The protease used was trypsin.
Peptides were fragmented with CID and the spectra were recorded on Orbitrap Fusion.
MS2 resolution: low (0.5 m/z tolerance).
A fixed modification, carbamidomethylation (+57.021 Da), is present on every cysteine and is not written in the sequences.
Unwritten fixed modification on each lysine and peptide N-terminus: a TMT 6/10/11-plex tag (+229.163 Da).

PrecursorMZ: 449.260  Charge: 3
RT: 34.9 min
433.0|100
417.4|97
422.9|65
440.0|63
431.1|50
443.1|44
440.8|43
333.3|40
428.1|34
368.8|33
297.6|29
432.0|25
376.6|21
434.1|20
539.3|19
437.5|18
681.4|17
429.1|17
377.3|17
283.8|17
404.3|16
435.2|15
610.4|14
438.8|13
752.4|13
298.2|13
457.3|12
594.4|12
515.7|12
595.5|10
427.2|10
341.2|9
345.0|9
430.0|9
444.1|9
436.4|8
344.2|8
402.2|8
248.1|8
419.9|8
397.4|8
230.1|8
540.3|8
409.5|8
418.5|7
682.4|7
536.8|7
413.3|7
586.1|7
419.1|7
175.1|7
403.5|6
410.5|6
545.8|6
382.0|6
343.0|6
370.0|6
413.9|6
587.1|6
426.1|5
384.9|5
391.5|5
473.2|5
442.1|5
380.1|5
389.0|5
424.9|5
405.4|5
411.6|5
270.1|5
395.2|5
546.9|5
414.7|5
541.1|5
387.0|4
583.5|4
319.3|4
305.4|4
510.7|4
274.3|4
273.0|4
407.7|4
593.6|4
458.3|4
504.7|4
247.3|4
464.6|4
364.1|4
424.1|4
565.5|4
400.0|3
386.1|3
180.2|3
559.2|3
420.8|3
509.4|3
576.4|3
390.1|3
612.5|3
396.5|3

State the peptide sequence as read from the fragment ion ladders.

Precursor m/z = 449.260, charge = 3+, neutral mass = 1344.758 Da.

y-ion series, C-terminus onward, starting at 19.018 (water plus a proton):
y1 175.1: +156.1 = R
y2 274.3: +99.2 = V
y3 402.2: +127.9 = Q
y4 539.3: +137.1 = H
y5 610.4: +71.1 = A
y6 681.4: +71.0 = A
y7 752.4: +71.0 = A
Remaining mass between the last y ion and MH+: 593.4 = a gap that this step does not resolve

b ladder (N-terminus first), start = proton (1.007):
b1 344.2: +343.2 = N with the terminal +229.16
b2 457.3: +113.1 = L/I
b3 594.4: +137.1 = H

matched_peptide = NIHAAAHQVR; calculated_mass = 1344.758 Da. Note that the steps do not separate L from I.

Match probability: 0.99
Interpreted peaks: 333.3: b4²⁺, 368.8: b5²⁺, 376.6: y7²⁺, 539.3: y4, 681.4: y6, 404.3: b6²⁺, 610.4: y5, 752.4: y7, 457.3: b2, 594.4: b3, 341.2: y6²⁺, 344.2: b1, 402.2: y3, 540.3: y4 iso1, 682.4: y6 iso1, 175.1: y1, 274.3: y2, 458.3: b2 iso1